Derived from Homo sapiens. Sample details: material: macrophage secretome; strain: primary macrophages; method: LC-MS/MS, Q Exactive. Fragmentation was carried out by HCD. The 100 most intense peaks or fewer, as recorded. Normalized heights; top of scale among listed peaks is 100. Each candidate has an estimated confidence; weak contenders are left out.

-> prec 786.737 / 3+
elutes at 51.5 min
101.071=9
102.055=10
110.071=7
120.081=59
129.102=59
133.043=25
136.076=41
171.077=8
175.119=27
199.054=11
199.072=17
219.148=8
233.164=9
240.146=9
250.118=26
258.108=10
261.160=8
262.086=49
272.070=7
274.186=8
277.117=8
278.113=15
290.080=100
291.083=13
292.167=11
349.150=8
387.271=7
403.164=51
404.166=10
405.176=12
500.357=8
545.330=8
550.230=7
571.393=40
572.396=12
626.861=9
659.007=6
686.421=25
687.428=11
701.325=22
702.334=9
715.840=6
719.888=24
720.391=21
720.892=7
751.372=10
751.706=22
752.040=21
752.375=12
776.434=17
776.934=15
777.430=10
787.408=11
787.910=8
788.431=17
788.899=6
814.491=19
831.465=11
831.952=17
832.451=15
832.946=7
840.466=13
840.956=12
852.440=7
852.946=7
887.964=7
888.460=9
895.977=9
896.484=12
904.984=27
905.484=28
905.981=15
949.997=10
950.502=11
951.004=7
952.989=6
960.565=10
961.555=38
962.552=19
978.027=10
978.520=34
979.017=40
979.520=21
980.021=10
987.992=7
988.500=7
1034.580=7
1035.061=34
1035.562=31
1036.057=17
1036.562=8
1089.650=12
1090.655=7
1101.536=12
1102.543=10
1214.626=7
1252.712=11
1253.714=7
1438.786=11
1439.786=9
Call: C[Carbamidomethyl]ELFEQLGEYKFQN[Deamidated]ALLVR
Assignment confidence: 99%
Intensity explained: 72%
Source protein: Albumin (ALB, P02768)
Residues: 416-434
Protein's organism: Homo sapiens
Stretches of unproven order: C1-E2, G8-E9
Marked peaks: 290.080 -> b2, 120.081 -> immonium F, 403.164 -> b3, 262.086 -> a2, 136.076 -> immonium Y, 571.393 -> y5, 979.017 -> y16^2+ isotope, 961.555 -> y8, 1035.061 -> y17^2+, 978.520 -> y16^2+, 1035.562 -> y17^2+ isotope, 905.484 -> y15^2+ isotope, 904.984 -> y15^2+, 175.119 -> y1, 133.043 -> a1, 686.421 -> y6, 719.888 -> y12^2+, 979.520 -> y16^2+ 2nd isotope, 720.391 -> y12^2+ isotope, 814.491 -> y7, 962.552 -> y8 isotope, 831.952 -> y14-NH3^2+, 1036.057 -> y17^2+ 2nd isotope, 776.434 -> y13^2+, 776.934 -> y13^2+ isotope, 905.981 -> y15^2+ 2nd isotope, 832.451 -> y14-NH3^2+ isotope, 840.466 -> y14^2+, 291.083 -> b2 isotope, 572.396 -> y5 isotope, 405.176 -> internal-FEQ, 896.484 -> y15-NH3^2+, 1089.650 -> y9, 1252.712 -> y10, 1438.786 -> y12, 831.465 -> y14-H2O^2+, 687.428 -> y6 isotope, 292.167 -> internal-YK, 980.021 -> y16^2+ 3rd isotope, 777.430 -> y13^2+ 2nd isotope, 102.055 -> immonium E, 404.166 -> b3 isotope, 258.108 -> internal-EQ, 233.164 -> internal-LF-CO, 895.977 -> y15-H2O^2+, 626.861 -> y10^2+, 101.071 -> immonium Q, 1439.786 -> y12 isotope, 277.117 -> internal-FE, 545.330 -> y9^2+, 500.357 -> y4, 261.160 -> internal-LF, 1036.562 -> y17^2+ 3rd isotope, 274.186 -> y2, 1253.714 -> y10 isotope, 1090.655 -> y9 isotope, 272.070 -> b2-H2O, 387.271 -> y3, 720.892 -> y12^2+ 2nd isotope, 550.230 -> b4, 832.946 -> y14-NH3^2+ 2nd isotope